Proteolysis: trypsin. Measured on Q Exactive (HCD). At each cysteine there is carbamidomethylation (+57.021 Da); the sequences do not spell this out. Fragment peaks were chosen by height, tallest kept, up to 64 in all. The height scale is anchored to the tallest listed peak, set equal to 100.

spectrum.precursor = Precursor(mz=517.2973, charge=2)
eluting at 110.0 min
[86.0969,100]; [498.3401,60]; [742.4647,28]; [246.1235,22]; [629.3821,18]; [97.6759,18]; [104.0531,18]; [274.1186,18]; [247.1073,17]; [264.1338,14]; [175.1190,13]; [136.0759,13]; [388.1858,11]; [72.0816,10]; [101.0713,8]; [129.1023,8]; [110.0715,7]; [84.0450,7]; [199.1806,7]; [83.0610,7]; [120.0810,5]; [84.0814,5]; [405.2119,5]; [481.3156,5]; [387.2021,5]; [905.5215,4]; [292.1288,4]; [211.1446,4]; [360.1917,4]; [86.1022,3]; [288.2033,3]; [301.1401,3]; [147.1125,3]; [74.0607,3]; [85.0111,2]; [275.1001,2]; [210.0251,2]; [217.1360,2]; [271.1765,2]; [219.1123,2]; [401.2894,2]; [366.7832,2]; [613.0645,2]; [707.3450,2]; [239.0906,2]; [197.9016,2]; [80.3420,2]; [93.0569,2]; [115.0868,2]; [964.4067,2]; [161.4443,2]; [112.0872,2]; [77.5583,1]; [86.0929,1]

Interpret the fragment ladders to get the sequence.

The uncharged mass of the precursor at m/z 517.2973 (2+) is 1032.580 Da.

y ladder, starting at 19.018 for water plus a proton, read from the C-terminus:
y1 175.1190: +156.1012 = R
y2 288.2033: +113.0843 = L/I
y3 401.2894: +113.0861 = L/I
y4 498.3401: +97.0507 = P
y5 629.3821: +131.0420 = M
y6 742.4647: +113.0826 = L/I
y7 905.5215: +163.0568 = Y
From the final y ion to the whole peptide (MH+): 128.07 = Q

The b series goes from the N-terminus, and its starting value is a proton (1.007):
b2 292.1288: +291.1215 = a gap (could be Q + Y, in either order)
b3 405.2119: +113.0831 = L/I

The peptide assignment is QYLMPLIR, for which the calculated mass is 1032.579 Da. The masses do not tell L from I, so that choice is not read from the ladders.

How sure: 0.99
Assigned peaks: imm. L/I = 86.0969, y4 = 498.3401, y6 = 742.4647, y5 = 629.3821, imm. M = 104.0531, b2-H2O = 274.1186, a2 = 264.1338, y1 = 175.1190, imm. Y = 136.0759, b3-NH3 = 388.1858, a1 = 101.0713, imm. Q-NH3 = 84.0450, b3 = 405.2119, y4-NH3 = 481.3156, b3-H2O = 387.2021, y7 = 905.5215, b2 = 292.1288, internal PL = 211.1446, y2 = 288.2033, b2-NH3 = 275.1001, y2-NH3 = 271.1765, y3 = 401.2894, imm. R-NH3 = 112.0872